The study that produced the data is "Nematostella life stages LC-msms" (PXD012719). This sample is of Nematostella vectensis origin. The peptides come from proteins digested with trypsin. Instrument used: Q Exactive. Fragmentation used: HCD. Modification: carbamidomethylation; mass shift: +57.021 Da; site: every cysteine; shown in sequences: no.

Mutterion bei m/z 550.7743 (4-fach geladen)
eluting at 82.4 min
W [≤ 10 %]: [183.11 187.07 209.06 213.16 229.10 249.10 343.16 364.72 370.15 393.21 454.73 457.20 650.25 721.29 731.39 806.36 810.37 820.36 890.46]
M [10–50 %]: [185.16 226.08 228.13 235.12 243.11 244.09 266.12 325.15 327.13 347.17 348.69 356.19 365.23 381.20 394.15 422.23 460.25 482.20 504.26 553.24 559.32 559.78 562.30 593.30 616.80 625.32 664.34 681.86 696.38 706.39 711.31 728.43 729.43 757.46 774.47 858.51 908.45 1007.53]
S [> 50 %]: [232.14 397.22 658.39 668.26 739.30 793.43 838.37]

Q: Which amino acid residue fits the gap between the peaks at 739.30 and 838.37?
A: A residue mass of 99.07, that of valine (V), matches the observed gap of 99.07.

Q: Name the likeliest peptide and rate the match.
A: HQSEADAVLNQVDPHVLDGR
Conf.: confident

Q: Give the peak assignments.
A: 185.16 int. VL-CO; 187.07 int. AD; 213.16 int. VL; 228.13 int. LN; 232.14 y2; 235.12 int. PH; 243.11 int. NQ; 249.10 b2-NH3; 266.12 b2; 343.16 int. QVD; 347.17 y3; 348.69 y6(2+); 356.19 int. LNQ; 370.15 b7(2+); 397.22 y7(2+); 454.73 y8(2+); 457.20 int. NQVD; 460.25 y4; 482.20 b4; 504.26 y9(2+); 553.24 b5; 559.32 y5; 559.78 y10-NH3(2+); 562.30 int. PHVLD; 616.80 y11-NH3(2+); 625.32 y11(2+); 650.25 b6-H2O; 668.26 b6; 681.86 y12(2+); 696.38 y6; 711.31 a7; 721.29 b7-H2O; 731.39 y13(2+); 739.30 b7; 793.43 y7; 810.37 a8; 820.36 b8-H2O; 838.37 b8; 908.45 y8; 1007.53 y9

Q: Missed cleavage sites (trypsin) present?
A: None present.

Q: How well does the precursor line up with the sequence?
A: The computed m/z is 550.7740; the error is therefore +0.6 ppm.

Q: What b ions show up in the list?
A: b2, b4, b5, b6, b7 and b8.

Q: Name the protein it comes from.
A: RRM domain-containing protein (NEMVEDRAFT_v1g233029, A7SCX6), residues 79 to 98.